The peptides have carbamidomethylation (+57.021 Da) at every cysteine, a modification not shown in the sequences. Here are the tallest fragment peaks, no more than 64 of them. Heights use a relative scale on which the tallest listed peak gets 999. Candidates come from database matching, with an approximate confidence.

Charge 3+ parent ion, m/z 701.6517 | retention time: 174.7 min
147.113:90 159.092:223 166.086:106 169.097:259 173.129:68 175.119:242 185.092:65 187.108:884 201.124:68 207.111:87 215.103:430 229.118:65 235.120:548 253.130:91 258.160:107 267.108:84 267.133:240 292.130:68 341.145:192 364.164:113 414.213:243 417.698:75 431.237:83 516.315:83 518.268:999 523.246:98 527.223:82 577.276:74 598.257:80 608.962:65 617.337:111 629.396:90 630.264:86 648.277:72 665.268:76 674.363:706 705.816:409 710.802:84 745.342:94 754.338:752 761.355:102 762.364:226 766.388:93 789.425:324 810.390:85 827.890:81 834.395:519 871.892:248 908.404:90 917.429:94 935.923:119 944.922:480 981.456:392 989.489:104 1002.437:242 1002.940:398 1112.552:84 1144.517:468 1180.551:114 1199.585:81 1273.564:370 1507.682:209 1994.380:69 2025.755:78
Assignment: VDFSFPHEYFCGVSNAAR
Chance of being right: 99%
Also possible: none
Mods: only the fixed ones; Precursor error: +0.8 ppm; Intensity explained: 67%; Observed mass: 2101.933 Da
Identified fragments: y5 (518.268), a2 (187.108), y13²⁺ (754.338), y7 (674.363), int(PH) (235.120), y8 (834.395), y16²⁺ (944.922), y10 (1144.517), b2 (215.103), y12²⁺ (705.816), y17²⁺ M+1 (1002.940), y9 (981.456), y11 (1273.564), y4-NH3 (414.213), y1 (175.119), y17²⁺ (1002.437), y13 (1507.682), y16-H2O²⁺ (935.923), int(PHE) (364.164), y6 (617.337), y13-H2O²⁺ (745.342), int(HE) (267.108), y4 (431.237), int(PHEY) (527.223), y8²⁺ (417.698)

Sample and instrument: Sample from Homo sapiens. Conditions of this sample: material: peripheral blood mononuclear cell nuclear extract; treatment: none (nuclear proteome); extract: nuclear extract, FASP digest; method: label-free, SAX fractionation; fraction: SAX pH 5. For digestion, trypsin was used. Ions fragmented via HCD.